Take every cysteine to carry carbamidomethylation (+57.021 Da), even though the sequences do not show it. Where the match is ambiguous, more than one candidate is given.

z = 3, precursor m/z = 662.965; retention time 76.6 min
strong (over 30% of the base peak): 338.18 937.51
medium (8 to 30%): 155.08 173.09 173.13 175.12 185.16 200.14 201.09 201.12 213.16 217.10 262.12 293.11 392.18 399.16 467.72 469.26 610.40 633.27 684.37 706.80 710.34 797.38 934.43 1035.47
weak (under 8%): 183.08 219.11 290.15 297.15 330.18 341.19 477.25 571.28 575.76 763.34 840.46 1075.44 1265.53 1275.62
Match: EAFNLFDTDHSGSIDYR [confident]
Calculated monoisotopic mass: 1985.8755 Da
Bonds covered: 10 of 16
Protein match: EF-hand domain-containing protein (PANT1444_LOCUS20961, A0A7S0I581)
Location: 35-51
Species: Phaeocystis antarctica
Neutral mass: 1985.873 Da
Peak annotations:
a2: 173.09
int. SI-28: 173.13
y1: 175.12
b2-18: 183.08
b2: 201.09
int. SI: 201.12
int. AF: 219.11
int. FN: 262.12
y2: 338.18
int. IDY: 392.18
y8^2: 467.72
y10^2: 575.76
y11^2: 633.27
y12^2: 706.80
y6: 710.34
y13^2: 763.34
y7: 797.38
y8: 934.43
y11: 1265.53

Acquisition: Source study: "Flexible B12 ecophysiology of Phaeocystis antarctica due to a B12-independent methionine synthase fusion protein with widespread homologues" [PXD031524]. In terms of species, the sample is from Phaeocystis antarctica. Protease used: trypsin. The peptides were measured on Q Exactive.